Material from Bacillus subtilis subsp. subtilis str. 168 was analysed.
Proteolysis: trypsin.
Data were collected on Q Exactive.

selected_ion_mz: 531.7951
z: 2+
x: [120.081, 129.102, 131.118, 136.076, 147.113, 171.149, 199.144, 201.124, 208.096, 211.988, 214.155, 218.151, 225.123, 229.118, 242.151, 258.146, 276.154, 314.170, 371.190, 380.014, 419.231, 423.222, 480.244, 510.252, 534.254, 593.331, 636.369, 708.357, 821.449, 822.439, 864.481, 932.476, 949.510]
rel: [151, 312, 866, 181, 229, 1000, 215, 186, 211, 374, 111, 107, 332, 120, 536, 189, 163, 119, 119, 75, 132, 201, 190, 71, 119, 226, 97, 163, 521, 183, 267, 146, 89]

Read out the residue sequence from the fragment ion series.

The precursor sits at m/z 531.7951 with charge 2+, so the neutral mass is 1061.576 Da.

y ions read from the C-terminal end; the starting point is water plus a proton (19.018):
y1 147.113: +128.095 = K
y2 276.154: +129.041 = E
y3 423.222: +147.068 = F
y4 480.244: +57.022 = G
y5 593.331: +113.087 = L/I
y6 708.357: +115.026 = D
y7 821.449: +113.092 = L/I
y8 949.510: +128.061 = Q
Difference between MH+ and the last y ion: 113.07 = L/I

So the match is LQLDLGFEK, and its mass works out to 1061.576 Da. The mass differences alone cannot distinguish L from I.

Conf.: high, 99%
Peak annotations:
mz,ion
120.081,Imm-F
129.102,y1-H2O
147.113,y1
201.124,int(LD-CO)
214.155,a2
225.123,b2-NH3
229.118,int(LD)
242.151,b2
258.146,y2-H2O
276.154,y2
423.222,y3
480.244,y4
593.331,y5
708.357,y6
821.449,y7
932.476,y8-NH3
949.510,y8